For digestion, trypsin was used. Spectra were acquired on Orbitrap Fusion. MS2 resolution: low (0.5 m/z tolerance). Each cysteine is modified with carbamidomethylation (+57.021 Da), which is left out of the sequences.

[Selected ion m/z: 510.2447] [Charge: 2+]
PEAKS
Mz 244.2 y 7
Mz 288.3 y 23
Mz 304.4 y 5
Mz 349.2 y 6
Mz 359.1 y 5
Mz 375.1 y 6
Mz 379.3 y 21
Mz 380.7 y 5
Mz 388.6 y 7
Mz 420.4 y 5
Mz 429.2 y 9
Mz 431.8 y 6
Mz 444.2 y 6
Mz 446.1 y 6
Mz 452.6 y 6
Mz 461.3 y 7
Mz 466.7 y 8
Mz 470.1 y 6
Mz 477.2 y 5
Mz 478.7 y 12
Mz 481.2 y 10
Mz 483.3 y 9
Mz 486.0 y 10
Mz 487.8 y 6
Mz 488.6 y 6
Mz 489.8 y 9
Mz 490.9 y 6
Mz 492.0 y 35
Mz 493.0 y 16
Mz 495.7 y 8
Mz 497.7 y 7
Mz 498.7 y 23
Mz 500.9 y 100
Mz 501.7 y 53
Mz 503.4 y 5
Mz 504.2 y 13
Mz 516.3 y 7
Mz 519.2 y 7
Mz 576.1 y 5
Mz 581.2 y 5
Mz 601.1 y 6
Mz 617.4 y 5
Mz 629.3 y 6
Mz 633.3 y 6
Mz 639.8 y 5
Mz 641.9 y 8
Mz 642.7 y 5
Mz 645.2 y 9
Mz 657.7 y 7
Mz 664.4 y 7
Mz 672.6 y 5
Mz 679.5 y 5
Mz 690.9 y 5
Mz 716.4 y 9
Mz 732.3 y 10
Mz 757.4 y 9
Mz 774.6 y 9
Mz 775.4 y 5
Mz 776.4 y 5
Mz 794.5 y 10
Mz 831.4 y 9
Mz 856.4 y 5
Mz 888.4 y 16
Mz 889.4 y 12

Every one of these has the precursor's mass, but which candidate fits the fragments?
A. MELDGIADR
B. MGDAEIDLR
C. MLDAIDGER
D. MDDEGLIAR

B, that is, MGDAEIDLR.

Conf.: very strong, 99%
Peak labels: {"precursor-H2O^2": 500.9, "y2": 288.3, "y8": 888.4, "b5": 504.2, "b7": 732.3, "y7": 831.4, "y6": 716.4, "y5": 645.2, "y4": 516.3, "b4": 375.1, "b6": 617.4}